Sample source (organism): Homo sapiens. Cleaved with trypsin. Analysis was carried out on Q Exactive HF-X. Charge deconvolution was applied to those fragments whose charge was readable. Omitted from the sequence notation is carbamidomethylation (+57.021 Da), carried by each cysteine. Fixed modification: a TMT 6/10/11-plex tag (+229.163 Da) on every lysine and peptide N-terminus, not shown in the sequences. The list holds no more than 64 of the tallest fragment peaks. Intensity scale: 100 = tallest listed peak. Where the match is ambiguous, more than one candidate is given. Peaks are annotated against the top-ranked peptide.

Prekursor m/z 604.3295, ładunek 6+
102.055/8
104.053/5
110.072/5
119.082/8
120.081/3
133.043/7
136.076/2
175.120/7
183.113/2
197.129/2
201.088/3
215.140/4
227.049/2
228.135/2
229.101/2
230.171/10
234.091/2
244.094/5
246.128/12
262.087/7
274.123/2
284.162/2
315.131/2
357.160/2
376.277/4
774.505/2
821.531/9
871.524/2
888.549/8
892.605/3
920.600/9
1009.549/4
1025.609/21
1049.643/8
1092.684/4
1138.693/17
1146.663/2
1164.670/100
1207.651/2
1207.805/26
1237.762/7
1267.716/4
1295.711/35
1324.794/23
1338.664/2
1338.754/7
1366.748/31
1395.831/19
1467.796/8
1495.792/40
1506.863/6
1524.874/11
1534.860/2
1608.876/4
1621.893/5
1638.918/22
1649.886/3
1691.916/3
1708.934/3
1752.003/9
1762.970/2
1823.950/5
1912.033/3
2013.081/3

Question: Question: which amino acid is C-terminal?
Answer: Arginine, i.e. R.

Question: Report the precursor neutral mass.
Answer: Mass (neutral) 3619.933 Da, computed as (m/z − 1.00728) × 6.

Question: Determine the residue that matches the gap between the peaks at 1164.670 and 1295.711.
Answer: A residue mass of 131.040, that of methionine (M), matches the observed gap of 131.041.

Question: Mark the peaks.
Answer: y1 = 175.120; y4 = 774.505; y5 = 888.549; y6 = 1025.609; y7 = 1138.693; y8 = 1237.762; y9 = 1324.794; y10 = 1395.831; y11 = 1524.874; y12 = 1638.918; y13 = 1752.003; y14 = 1912.033; y15 = 2013.081; b3 = 821.531; b4 = 920.600; b5 = 1049.643; b6 = 1164.670; b7 = 1295.711; b8 = 1366.748; b9 = 1495.792; b10 = 1608.876; y5-17 = 871.524; y11-18 = 1506.863; y12-17 = 1621.893; b6-18 = 1146.663; b11-18 = 1691.916; a4 = 892.605; a7 = 1267.716; a8 = 1338.754; a9 = 1467.796; precursor^3 = 1207.651; int LT-18 = 197.129; int AE = 201.088; int LT = 215.140; int LN = 228.135; int TC-28 = 234.091; int NE = 244.094; int CL-28 = 246.128; int TC = 262.087; int CL = 274.123; int NEA = 315.131; immonium E = 102.055; immonium M = 104.053; immonium H = 110.072; immonium F = 120.081; immonium C(cam) = 133.043; whole tag = 230.171

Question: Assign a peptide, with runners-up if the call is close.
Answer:
1) FSKVEDMAELTCLNEASVLHNLKER [secure]

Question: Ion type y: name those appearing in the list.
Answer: y1, y4, y5, y6, y7, y8, y9, y10, y11, y12, y13, y14 and y15.

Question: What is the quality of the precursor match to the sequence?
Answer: That is an error of +0.6 ppm, since the calculated m/z is 604.3291.

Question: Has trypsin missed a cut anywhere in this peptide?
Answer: Missed cleavages: 2; C-terminal to K3 and K23.